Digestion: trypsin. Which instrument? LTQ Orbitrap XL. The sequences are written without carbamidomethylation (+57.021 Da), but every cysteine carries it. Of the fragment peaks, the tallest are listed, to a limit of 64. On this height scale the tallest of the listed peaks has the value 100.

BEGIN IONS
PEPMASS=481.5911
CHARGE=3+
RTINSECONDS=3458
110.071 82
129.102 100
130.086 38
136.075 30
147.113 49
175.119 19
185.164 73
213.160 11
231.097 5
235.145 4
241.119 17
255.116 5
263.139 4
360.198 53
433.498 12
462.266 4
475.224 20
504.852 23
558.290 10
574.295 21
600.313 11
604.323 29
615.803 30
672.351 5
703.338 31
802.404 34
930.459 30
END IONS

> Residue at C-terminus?
R, that is, arginine.

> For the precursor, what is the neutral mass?
1441.751 Da, from (m/z − 1.00728) × 3.

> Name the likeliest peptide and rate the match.
VLDGKQVEVDGQR, probability 99%

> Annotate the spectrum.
[(175.119, "y1"), (360.198, "y3"), (475.224, "y4"), (574.295, "y5"), (703.338, "y6"), (802.404, "y7"), (930.459, "y8"), (558.290, "y10^2"), (615.803, "y11^2"), (672.351, "y12^2"), (213.160, "b2"), (185.164, "a2")]

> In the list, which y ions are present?
y1, y3, y4, y5, y6, y7, y8, y10, y11 and y12.

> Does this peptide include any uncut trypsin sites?
n = 1; after K5.